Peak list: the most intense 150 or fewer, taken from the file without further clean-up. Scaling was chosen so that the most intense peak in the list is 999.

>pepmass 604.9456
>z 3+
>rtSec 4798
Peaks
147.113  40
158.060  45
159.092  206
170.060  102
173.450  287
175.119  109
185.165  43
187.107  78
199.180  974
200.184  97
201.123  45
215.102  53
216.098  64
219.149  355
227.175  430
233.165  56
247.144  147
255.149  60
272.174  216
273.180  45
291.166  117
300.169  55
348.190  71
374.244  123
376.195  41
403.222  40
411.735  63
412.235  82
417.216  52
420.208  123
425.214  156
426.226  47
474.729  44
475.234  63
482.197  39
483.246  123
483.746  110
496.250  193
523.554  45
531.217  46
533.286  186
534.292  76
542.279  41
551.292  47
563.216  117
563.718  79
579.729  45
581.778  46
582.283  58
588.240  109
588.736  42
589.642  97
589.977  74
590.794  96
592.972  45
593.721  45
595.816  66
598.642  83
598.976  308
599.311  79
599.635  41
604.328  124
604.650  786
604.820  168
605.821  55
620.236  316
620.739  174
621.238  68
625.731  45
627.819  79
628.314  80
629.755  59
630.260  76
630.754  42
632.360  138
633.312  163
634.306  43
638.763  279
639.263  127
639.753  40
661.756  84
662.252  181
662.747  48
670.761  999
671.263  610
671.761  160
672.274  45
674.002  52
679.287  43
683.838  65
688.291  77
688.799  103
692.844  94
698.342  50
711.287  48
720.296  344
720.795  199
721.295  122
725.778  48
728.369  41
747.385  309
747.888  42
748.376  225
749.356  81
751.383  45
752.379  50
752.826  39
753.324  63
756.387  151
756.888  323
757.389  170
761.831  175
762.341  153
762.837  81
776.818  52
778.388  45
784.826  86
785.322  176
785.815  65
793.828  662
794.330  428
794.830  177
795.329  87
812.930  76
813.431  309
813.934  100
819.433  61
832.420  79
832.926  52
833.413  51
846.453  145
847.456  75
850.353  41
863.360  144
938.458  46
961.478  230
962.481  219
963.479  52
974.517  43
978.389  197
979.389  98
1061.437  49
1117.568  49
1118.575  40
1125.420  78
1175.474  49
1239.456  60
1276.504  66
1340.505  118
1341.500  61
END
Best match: LIFVTNM[Oxidation]DDDHASYR
Posterior probability: 99%
Also possible: none close
PTMs: oxidation on M7 | Theoretical neutral mass: 1811.8148 Da | Matched intensity: 50% | Bonds covered: 11 of 14 | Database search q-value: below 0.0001 | Precursor neutral mass: 1811.815 Da
Annotated peaks: y1 175.119, y3 425.214, y4 496.250, y5 633.312, y7 863.360, y8 978.389, y9 1125.420, y9(2+) 563.216, y10 1239.456, y10(2+) 620.236, y11 1340.505, y11(2+) 670.761, y12(2+) 720.296, y13(2+) 793.828, b2 227.175, b3 374.244, y9-64(2+) 531.217, y10-64 1175.474, y10-64(2+) 588.240, y11-64(2+) 638.763, y11-18(2+) 661.756, y11-17(2+) 662.252, y12-64(2+) 688.291, y12-18(2+) 711.287, y13-64(2+) 761.831, y13-18(2+) 784.826, y13-17(2+) 785.322, a2 199.180, int. VT 201.123, int. TN 216.098, int. FV-28 219.149, int. FV 247.144, int. FVT 348.190, a2+i 200.184, y9(2+)+i 563.718, y10(2+)+i 620.739, y10(2+)+2i 621.238, y11-64(2+)+i 639.263, y11(2+)+i 671.263, y11(2+)+2i 671.761, y12-64(2+)+i 688.799, y12(2+)+i 720.795, y12(2+)+2i 721.295, y13(2+)+i 794.330, y13(2+)+2i 794.830, y13(2+)+3i 795.329, y8+i 979.389, y11+i 1341.500
Another precursor seems to contribute: WLKEHGVDVDVIEGSK (3+, m/z 604.32): y1 147.113, y3 291.166, b2 300.169, y4 420.208, y6 632.360, y7 747.385, b6 751.383, y8 846.453, y9 961.478, y11 1117.568

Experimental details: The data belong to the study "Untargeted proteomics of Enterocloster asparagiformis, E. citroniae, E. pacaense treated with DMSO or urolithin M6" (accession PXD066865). Conditions of this sample: material: cell lysate; treatment: vehicle (DMSO); time: 4 h. For digestion, trypsin was used. Data acquired on Orbitrap Fusion.